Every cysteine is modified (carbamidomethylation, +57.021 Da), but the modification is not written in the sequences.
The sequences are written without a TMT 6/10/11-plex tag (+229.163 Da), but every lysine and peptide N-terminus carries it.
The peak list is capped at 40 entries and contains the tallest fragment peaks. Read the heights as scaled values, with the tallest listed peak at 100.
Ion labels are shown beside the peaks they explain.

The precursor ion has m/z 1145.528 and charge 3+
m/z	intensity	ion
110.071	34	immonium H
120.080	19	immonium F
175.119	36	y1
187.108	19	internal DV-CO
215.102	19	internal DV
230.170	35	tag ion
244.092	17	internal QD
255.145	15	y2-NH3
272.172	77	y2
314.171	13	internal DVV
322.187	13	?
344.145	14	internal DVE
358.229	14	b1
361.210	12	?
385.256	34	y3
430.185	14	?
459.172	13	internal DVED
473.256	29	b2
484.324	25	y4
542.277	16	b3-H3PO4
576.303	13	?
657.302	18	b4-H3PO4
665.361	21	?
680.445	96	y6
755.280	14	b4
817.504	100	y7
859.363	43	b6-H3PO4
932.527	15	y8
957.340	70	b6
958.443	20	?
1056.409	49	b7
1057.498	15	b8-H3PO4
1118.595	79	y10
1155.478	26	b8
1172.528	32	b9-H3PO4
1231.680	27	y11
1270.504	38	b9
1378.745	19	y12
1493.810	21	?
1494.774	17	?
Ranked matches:
1) QDS(ph)DSDVVDVEDAEQDFIGEDHPVVIPR 0.99
Molecular formula: C140[13C]4H222N36[15N]O58P; Explained intensity: 89%; Backbone bonds with an ion: 17 of 27; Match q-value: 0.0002; Neutral mass: 3433.562 Da; Order taken from the database: S3-D4, S5-D6, V10-D16, G19-E20, P23-V24

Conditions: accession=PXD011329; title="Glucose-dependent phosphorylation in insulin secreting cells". Material from Rattus norvegicus was analysed. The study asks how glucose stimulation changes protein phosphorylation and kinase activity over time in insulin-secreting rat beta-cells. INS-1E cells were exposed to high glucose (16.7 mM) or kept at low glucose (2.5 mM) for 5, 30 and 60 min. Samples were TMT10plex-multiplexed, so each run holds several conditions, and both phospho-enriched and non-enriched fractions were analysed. Recorded for this sample: strain: INS-1E; material: cell lysate; medium: Krebs-Ringer bicarbonate HEPES buffer; extract: TiO2 phosphopeptide-enriched; multiplexed conditions: high glucose 16.7 mM and low glucose 2.5 mM at 5, 30 and 60 min. Protease: trypsin. These spectra were measured on LTQ Orbitrap Elite.